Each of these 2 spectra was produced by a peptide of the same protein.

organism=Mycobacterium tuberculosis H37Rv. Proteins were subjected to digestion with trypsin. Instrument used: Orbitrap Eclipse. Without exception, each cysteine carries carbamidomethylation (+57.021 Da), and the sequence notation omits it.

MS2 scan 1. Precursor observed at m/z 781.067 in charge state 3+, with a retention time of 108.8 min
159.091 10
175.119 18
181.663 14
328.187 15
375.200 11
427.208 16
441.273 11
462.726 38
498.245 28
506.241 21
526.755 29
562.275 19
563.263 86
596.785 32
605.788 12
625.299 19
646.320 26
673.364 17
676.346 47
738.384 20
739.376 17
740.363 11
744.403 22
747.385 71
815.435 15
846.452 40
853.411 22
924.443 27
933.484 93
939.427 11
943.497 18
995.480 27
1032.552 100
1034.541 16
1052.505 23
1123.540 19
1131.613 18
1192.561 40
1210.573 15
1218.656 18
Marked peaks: 175.119 y1 +R | 375.200 y3 +AE | 506.241 y4 +M | 563.263 y5 +G | 676.346 y6 +L | 747.385 y7 +A | 846.452 y8 +V | 933.484 y9 +S | 1032.552 y10 +V | 1131.613 y11 +V | 1218.656 y12 +S | 625.299 b6 | 738.384 b7 +I | 853.411 b8 +D | 427.208 b8++ | 924.443 b9 +A | 462.726 b9++ | 995.480 b10 +A | 498.245 b10++ | 1052.505 b11 +G | 526.755 b11++ | 1123.540 b12 +A | 562.275 b12++ | 1210.573 b13 +S | 605.788 b13++ | 1192.561 b13-H2O | 596.785 b13-H2O++ | 646.320 b14-H2O++ | 739.376 b16-H2O++
Candidate: VHSETAIDAAGASVVSVALGMAER
Confidence in the match: 99%
Could also be: -

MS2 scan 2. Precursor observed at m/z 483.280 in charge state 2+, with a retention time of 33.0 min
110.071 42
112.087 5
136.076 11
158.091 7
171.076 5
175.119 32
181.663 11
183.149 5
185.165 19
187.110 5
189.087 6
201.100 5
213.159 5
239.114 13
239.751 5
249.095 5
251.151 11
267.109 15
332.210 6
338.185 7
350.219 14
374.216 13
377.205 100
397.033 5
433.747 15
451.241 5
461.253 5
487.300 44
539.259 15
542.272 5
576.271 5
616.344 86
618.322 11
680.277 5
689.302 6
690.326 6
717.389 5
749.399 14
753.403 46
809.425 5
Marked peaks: 175.119 y1 +R | 374.216 y3 +AQ | 487.300 y4 +L | 616.344 y5 +E | 753.403 y6 +H | 377.205 y6++ | 433.747 y7++ +L | 213.159 b2 +VL | 350.219 b3 +H | 158.091 y1-NH3 | 332.210 b3-H2O | 461.253 b4-H2O | 185.165 a2 | 239.114 internal HE-CO | 251.151 internal LH | 267.109 internal HE | 110.071 Imm-H | 112.087 Imm-R-NH3
Candidate: VLHELAQR
Confidence in the match: 99%
Could also be: -

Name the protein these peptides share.
Glutamyl-tRNA reductase (hemA, P9WMP7).

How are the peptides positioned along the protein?
VLHELAQR (137-144), VHSETAIDAAGASVVSVALGMAER (152-175).

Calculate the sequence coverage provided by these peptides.
7%, that is 32 of 468 residues.